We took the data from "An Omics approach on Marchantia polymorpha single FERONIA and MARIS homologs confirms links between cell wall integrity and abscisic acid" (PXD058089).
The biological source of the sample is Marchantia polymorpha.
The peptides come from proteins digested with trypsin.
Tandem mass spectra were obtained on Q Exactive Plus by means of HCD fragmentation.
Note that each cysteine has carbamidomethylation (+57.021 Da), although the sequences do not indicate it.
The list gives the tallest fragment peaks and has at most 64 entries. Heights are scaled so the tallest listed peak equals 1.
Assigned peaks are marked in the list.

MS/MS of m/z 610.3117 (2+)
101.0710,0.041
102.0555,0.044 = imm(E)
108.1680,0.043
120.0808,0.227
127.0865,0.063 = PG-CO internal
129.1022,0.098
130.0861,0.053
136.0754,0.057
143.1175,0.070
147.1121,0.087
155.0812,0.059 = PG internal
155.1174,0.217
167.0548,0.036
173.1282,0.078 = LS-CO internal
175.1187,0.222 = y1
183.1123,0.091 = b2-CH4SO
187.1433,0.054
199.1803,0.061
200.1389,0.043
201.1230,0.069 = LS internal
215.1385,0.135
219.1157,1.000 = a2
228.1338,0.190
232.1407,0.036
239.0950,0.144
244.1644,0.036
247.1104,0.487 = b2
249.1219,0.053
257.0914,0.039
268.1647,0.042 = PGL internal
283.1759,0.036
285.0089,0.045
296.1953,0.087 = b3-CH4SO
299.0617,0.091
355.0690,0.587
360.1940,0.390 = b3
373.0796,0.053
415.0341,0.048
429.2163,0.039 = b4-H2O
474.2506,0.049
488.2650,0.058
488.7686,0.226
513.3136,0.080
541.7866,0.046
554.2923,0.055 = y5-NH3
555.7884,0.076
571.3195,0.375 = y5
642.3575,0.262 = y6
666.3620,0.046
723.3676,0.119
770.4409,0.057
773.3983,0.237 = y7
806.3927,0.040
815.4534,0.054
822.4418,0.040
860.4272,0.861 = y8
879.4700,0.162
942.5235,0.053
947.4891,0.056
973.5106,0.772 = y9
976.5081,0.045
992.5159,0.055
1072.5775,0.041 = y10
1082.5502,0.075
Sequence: M[Oxidation]VLSMAPGLER
How sure: 99%
PTMs: oxidation on M1
Error: -1.0 ppm
Intensity explained: 57%
Bond coverage: 7 of 10
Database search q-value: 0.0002